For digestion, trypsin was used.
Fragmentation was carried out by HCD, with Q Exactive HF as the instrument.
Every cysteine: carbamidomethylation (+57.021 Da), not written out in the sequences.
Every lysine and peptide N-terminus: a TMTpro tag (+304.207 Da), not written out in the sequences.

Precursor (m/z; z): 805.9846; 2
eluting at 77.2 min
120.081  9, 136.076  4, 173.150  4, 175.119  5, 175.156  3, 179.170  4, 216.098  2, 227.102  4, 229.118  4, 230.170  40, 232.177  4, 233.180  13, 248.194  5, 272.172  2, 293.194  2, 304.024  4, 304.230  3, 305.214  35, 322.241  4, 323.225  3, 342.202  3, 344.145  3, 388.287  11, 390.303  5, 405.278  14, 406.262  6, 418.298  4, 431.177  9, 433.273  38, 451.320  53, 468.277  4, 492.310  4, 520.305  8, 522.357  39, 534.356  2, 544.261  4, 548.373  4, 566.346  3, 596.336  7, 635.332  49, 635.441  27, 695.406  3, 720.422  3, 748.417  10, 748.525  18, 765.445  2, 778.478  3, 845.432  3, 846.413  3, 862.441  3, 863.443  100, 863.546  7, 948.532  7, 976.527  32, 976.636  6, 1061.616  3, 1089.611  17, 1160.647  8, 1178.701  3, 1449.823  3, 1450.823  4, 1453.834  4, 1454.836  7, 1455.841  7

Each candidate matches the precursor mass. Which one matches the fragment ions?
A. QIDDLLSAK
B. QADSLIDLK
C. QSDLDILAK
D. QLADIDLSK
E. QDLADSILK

C = QSDLDILAK.

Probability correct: 99%
Marked peaks: y(1) 451.320; y(2) 522.357; y(3) 635.441; y(4) 748.525; y(5) 863.546; y(6) 976.636; y(8) 1178.701; b(1) 433.273; b(2) 520.305; b(3) 635.332; b(4) 748.417; b(5) 863.443; b(6) 976.527; b(7) 1089.611; b(8) 1160.647; b(5)-H2O 845.432; b(5)-NH3 846.413; a(1) 405.278; a(2) 492.310; a(4) 720.422; a(6) 948.532; a(7) 1061.616; int(DL) 229.118; int(LDI) 342.202; int(DLD) 344.145; int(SDLD) 431.177; cleaved tag 305.214